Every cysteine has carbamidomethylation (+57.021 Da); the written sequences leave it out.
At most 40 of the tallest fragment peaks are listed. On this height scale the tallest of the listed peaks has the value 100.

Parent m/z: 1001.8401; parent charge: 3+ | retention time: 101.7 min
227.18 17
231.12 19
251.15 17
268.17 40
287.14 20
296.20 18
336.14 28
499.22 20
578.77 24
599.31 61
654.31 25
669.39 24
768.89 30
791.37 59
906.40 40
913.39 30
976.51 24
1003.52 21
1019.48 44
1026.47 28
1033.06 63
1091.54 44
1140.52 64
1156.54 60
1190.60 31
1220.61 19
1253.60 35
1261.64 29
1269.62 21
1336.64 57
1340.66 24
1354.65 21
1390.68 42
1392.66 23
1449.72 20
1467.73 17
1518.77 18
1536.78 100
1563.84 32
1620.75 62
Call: MVEGLMHDLNITIPVAIHLDHGSSFEK
Match confidence: very strong
Could also be: none close
Chemical formula: C133H211N35O40S2
Calculated monoisotopic mass: 3002.4994 Da
Bond coverage: 14 of 26
Protein: Fructose-bisphosphate aldolase (fba, P67477)
Residues: 66-92
Protein's organism: Staphylococcus aureus
Residues the ladder does not order: M1-V2, E3-D8, P14-V15, G22-K27
Peak identities: y6 = 654.31, y7 = 791.37, y8 = 906.40, y9 = 1019.48, y10 = 1156.54, y10^2+ = 578.77, y11 = 1269.62, y12 = 1340.66, y14 = 1536.78, y14^2+ = 768.89, b2 = 231.12, b8 = 913.39, b9 = 1026.47, b10 = 1140.52, b11 = 1253.60, b12 = 1354.65, b13 = 1467.73, y14-18 = 1518.77, b12-18 = 1336.64, b13-18 = 1449.72, int. IH = 251.15, int. PVA = 268.17

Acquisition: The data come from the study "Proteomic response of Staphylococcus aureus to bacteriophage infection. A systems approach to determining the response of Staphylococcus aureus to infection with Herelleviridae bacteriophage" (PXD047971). The biological material was derived from Staphylococcus aureus. Conditions of this sample: strain: SA191REV (sequence type 239); material: cells; medium: LB. The enzyme used for digestion was trypsin. Tandem mass spectra were obtained on Q Exactive HF.